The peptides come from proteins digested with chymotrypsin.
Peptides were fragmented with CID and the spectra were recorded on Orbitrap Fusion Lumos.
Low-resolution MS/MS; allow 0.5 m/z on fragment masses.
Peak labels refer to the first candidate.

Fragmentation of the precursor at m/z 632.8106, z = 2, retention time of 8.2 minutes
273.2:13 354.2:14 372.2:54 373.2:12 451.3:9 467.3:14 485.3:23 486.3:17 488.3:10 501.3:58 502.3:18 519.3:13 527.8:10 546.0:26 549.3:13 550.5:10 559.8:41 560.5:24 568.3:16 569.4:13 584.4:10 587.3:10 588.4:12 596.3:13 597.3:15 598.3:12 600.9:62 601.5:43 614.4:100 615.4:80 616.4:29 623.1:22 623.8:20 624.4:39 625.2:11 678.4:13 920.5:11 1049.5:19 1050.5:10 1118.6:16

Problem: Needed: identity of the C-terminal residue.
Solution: Q, that is, glutamine.

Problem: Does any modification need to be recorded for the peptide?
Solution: Yes, it is modified: oxidation on M8.

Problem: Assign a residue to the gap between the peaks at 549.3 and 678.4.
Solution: The gap comes to 129.1. The residue that fits is glutamate (E), residue mass 129.0.

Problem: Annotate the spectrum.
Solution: y4 at 549.3, y5 +E at 678.4, y7 +EI at 920.5, y8 +E at 1049.5, b5 at 587.3, b9 at 1118.6, b9^2 at 559.8, precursor-H2O^2 at 623.8, y8 isotope at 1050.5

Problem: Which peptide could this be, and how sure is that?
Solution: SKEEIERM(ox)VQ - 99%

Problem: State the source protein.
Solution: Heat shock 70 kDa protein 1A (HSPA1A, P0DMV8), residues 511 to 520.